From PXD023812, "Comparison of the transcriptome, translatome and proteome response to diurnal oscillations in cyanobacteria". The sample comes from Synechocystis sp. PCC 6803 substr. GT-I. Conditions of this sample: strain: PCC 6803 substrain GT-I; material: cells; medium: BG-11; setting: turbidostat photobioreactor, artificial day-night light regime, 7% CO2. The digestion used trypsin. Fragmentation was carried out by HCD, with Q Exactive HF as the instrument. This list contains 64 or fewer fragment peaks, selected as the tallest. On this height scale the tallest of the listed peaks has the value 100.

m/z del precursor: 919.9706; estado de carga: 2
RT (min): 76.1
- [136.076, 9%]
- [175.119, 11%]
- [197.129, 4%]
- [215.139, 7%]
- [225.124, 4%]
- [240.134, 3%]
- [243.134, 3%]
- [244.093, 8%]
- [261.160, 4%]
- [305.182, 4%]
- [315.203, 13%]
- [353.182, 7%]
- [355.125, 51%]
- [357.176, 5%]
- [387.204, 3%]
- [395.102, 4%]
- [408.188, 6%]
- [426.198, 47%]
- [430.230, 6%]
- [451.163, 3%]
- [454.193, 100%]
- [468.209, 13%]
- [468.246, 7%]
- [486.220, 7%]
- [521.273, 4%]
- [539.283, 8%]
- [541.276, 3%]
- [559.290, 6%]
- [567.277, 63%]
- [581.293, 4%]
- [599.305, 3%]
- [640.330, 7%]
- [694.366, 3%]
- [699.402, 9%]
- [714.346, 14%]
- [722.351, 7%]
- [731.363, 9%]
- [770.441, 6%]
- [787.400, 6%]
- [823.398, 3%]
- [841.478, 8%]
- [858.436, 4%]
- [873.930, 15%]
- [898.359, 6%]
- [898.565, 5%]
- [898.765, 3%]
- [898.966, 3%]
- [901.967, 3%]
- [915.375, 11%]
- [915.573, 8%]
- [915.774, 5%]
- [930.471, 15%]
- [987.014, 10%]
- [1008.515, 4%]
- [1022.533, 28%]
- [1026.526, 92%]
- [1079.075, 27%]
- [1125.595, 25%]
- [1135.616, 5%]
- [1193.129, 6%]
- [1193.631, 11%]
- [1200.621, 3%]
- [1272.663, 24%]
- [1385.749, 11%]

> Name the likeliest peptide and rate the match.
  [Gln->pyro-Glu]-QGADVLFVPAAFTAYTGK - high

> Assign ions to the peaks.
| m/z | ion |
|---|---|
| 136.076 | imm Y |
| 197.129 | internal VP |
| 240.134 | internal PAA |
| 244.093 | internal GAD |
| 261.160 | internal LF |
| 305.182 | y_3 |
| 355.125 | b_4 |
| 387.204 | internal PAAF |
| 426.198 | a_5 |
| 454.193 | b_5 |
| 468.246 | y_4 |
| 521.273 | y_5-H2O |
| 539.283 | y_5 |
| 559.290 | internal PAAFTA |
| 567.277 | b_6 |
| 640.330 | y_6 |
| 714.346 | b_7 |
| 787.400 | y_7 |
| 858.436 | y_8 |
| 1008.515 | y_10-H2O |
| 1026.526 | y_10 |
| 1125.595 | y_11 |
| 1272.663 | y_12 |
| 1385.749 | y_13 |

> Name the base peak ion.
Assignment for m/z 454.193: b_5, i.e. the first 5 residues (QGADV), charge 1+.